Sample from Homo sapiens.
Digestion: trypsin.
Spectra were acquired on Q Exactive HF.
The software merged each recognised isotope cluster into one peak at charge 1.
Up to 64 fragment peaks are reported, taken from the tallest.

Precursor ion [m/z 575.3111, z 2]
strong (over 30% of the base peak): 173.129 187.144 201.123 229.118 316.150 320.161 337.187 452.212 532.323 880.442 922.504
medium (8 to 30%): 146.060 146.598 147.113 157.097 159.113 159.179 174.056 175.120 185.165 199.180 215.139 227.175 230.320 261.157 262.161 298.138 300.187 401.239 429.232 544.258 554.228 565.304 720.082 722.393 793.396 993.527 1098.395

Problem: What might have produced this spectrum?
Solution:
1) GVISDILDW[+3.9949]K: fairly confident

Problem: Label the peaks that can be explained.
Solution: 147.113 y1+ | 337.187 y2+ | 452.212 y3+ | 565.304 y4+ | 793.396 y6+ | 880.442 y7+ | 993.527 y8+ | 157.097 b2+ | 320.161 y2-NH3+ | 298.138 internal ISD-H2O | 316.150 internal ISD | 429.232 internal ISDI

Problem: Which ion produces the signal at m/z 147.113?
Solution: mz=147.113; ion=y1+; description=the last residue (K), charge 1+

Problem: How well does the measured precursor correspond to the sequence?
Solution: Theoretical m/z = 575.3111, thus error = -0.1 ppm.